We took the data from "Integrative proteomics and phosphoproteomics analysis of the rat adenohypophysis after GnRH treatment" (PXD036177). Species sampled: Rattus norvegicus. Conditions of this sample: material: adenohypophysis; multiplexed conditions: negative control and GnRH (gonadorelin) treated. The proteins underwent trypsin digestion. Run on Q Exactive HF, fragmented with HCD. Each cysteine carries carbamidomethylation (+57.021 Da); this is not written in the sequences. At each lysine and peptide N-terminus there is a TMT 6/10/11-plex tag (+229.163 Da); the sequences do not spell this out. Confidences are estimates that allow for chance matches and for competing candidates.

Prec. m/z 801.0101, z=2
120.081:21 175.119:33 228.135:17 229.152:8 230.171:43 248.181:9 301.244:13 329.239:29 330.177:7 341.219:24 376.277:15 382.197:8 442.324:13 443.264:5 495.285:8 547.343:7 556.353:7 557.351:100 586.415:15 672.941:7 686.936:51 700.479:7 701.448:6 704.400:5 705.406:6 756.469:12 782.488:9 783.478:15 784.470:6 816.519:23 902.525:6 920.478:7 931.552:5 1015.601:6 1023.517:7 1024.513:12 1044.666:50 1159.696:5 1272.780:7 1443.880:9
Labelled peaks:
y2 +PL: 229.15
y3 +K: 586.42
y7: 1044.67
y8 +D: 1159.70
y9 +L: 1272.78
b1 +V: 329.24
b2 +L: 442.32
b3 +D: 557.35
b6 +PFT: 902.53
b7 +I: 1015.60
b8 2+ +K: 686.94
a1: 301.24
int PFTIK: 816.52
F immonium: 120.08
cleaved tag: 230.17
Possible identities:
1) VLDPFTIKPL (0.95)
Formula: C72[13C]8H131N13[15N]2O18 | Calculated monoisotopic mass: 1600.0006 Da | Matched intensity: 61% | Bond coverage: 6 of 9 | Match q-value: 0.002 | Observed mass: 1600.006 Da | Order not shown by the fragments: P4-T6, P9-L10